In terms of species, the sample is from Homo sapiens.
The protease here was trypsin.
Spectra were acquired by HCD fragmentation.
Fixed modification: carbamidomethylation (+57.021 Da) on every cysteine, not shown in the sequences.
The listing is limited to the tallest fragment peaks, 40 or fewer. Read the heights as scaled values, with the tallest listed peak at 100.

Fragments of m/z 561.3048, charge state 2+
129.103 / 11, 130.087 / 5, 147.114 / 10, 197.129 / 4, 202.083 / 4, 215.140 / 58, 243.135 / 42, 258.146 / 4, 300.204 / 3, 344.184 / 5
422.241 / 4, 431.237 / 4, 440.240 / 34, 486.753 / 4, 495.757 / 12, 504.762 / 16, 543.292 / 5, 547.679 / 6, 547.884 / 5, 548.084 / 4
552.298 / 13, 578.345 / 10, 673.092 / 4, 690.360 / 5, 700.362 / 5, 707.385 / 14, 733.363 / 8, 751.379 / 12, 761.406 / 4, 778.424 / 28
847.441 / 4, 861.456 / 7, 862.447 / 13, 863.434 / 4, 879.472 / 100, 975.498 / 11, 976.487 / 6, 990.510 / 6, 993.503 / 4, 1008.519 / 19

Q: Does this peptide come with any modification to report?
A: None.

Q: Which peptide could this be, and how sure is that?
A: LETAERFQK [99%]

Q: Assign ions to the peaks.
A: y1-H2O 129.103, y1-NH3 130.087, y1 147.114, a2 215.140, b2 243.135, y2-NH3 258.146, b3 344.184, y3 422.241, y7-H2O^2 431.237, y7^2 440.240, y8-H2O^2 495.757, y8^2 504.762, precursor-H2O^2 552.298, y4 578.345, y5-NH3 690.360, b6 700.362, y5 707.385, y6-NH3 761.406, y6 778.424, b7 847.441, y7-H2O 861.456, y7-NH3 862.447, y7 879.472, b8 975.498, y8-H2O 990.510, y8 1008.519

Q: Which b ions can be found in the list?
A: b2, b3, b6, b7 and b8.